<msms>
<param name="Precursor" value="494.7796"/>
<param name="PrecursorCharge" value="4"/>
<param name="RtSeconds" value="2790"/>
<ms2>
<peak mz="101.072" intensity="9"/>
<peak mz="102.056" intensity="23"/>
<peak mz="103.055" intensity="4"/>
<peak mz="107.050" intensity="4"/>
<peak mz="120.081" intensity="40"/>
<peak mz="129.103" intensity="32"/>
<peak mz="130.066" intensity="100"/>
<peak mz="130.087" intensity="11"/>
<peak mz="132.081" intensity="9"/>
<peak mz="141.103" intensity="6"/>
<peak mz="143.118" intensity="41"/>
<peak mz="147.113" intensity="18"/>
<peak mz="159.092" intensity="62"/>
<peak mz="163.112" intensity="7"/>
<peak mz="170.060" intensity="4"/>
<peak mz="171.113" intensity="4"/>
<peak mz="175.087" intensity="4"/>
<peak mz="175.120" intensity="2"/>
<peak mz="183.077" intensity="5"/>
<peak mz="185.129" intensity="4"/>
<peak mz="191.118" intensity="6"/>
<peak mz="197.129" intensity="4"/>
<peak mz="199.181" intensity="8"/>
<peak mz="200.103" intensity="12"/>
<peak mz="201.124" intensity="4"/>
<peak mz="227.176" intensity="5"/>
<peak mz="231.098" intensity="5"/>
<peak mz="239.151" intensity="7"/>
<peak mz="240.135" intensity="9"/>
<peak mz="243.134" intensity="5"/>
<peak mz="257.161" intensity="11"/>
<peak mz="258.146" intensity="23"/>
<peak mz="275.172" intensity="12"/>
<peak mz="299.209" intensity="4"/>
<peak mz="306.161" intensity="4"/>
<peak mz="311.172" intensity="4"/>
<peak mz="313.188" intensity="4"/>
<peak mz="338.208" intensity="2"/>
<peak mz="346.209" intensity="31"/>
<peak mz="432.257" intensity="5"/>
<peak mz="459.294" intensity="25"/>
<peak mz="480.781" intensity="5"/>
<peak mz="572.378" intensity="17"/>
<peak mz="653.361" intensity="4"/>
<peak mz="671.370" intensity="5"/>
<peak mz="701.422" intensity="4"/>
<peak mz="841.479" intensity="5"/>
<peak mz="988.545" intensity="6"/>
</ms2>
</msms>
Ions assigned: 147.113 y1+ +K, 275.172 y2+ +Q, 346.209 y3+ +A, 459.294 y4+ +L, 572.378 y5+ +L, 701.422 y6+ +E, 653.361 y11++, 171.113 b1+ +(+57.02)-L, 299.209 b2+ +K, 671.370 b5+ +DKE, 841.479 b7+ +VA, 988.545 b8+ +F, 129.103 y1-H2O+, 130.087 y1-NH3+, 257.161 y2-H2O+, 258.146 y2-NH3+, 141.103 b2-H2O++, 143.118 a1+, 185.129 int. LA, 199.181 int. LL-CO, 200.103 int. AQ, 227.176 int. LL, 231.098 int. TE, 243.134 int. EL, 313.188 int. LAQ, 101.072 imm. Q, 102.056 imm. E, 120.081 imm. F, 159.092 imm. W
Sequence: (+57.02)-LKDKEVAFWTELLAQK (0.80); else something else (0.20)
Observed mass: 1975.089 Da

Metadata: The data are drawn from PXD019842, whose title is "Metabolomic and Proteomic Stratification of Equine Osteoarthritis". Sampled organism(s): Equus caballus. The sample: material: synovial fluid; extract: native (no depletion). The digest was prepared with trypsin. Spectrometer: Q Exactive.